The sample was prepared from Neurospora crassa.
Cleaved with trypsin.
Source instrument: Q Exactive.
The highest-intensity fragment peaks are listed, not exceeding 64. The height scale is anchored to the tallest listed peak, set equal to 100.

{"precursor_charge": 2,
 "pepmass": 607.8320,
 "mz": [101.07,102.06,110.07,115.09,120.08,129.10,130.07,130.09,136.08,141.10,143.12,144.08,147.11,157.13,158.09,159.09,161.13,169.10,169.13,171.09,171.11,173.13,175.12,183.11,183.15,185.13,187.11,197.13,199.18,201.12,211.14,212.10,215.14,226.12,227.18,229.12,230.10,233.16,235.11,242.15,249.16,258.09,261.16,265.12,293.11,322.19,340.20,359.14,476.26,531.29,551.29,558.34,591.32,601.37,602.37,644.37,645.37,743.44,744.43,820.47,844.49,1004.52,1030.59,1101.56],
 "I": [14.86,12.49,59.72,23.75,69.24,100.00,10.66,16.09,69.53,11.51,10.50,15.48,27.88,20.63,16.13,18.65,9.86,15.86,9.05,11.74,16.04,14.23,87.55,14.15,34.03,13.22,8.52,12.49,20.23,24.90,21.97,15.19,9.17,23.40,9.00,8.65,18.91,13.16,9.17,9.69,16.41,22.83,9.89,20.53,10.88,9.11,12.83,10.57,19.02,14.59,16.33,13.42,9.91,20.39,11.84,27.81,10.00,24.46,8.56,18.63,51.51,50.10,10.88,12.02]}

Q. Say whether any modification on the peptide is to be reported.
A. Yes, report carbamidomethylation on C3.

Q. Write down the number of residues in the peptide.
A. 10 amino acid residues.

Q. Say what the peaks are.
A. 175.12 y1 +R, 531.29 y4 +QLD, 644.37 y5 +L, 743.44 y6 +V, 844.49 y7 +T, 1004.52 y8 +C(cam), 1101.56 y9 +P, 551.29 y9^2+, 211.14 b2 +IP, 158.09 y1-17, 183.15 a2, 359.14 internal PC(cam)T, 101.07 imm. Q

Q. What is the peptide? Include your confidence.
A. IPC(cam)TVLQLDR [0.99]

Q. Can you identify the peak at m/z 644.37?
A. You are looking at y5 at m/z 644.37, which corresponds to the last 5 residues (LQLDR), charge 1+.

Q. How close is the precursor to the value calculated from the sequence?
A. The error is +0.5 ppm relative to the theoretical m/z of 607.8317.